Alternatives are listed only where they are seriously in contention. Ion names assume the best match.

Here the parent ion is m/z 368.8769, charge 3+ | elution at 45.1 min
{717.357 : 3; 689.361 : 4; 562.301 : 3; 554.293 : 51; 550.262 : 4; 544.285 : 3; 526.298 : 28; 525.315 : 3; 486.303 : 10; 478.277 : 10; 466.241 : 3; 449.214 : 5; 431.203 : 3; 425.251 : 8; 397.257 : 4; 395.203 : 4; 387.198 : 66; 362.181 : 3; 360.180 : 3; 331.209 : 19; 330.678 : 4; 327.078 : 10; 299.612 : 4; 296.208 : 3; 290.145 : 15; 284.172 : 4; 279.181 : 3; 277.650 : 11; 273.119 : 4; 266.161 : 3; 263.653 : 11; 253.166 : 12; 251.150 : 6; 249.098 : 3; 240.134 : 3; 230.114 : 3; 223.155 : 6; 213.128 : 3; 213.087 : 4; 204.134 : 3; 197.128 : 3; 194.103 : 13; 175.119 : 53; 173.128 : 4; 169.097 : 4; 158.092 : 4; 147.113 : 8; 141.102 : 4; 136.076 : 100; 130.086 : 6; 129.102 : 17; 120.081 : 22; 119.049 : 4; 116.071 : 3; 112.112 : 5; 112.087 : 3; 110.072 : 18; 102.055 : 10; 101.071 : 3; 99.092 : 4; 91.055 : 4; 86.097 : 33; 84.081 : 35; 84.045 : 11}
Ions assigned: y1+ 175.119, y3+ 331.209, y4+ 478.277, b6+ 526.298, b6++ 263.653, y1-NH3+ 158.092, y5-NH3+ 562.301, b3-H2O+ 279.181, internal ATG 230.114, internal PAA 240.134, imm(K-NH3) 84.081, imm(R-NH3) 112.087, imm(F) 120.081
Peptide call: KPAATGTFGVR
Reliability: 85%
Other contenders: other - 15%
Calculated mass: 1103.6087 Da
Precursor mass error: +0.1 ppm
Share of listed intensity explained: 28%
Backbone bonds with an ion: 4 of 10
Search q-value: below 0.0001
From protein: Rho GTPase-activating protein 21 (Arhgap21, Q6DFV3)
Taxon: Mus musculus
Precursor neutral mass: 1103.609 Da
Stretches of unproven order: K1-G6, G9-V10

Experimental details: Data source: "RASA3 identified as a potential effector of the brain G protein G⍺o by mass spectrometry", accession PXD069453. The analysed material came from Mus musculus. Cleaved with trypsin. Instrument of acquisition: Q Exactive Plus.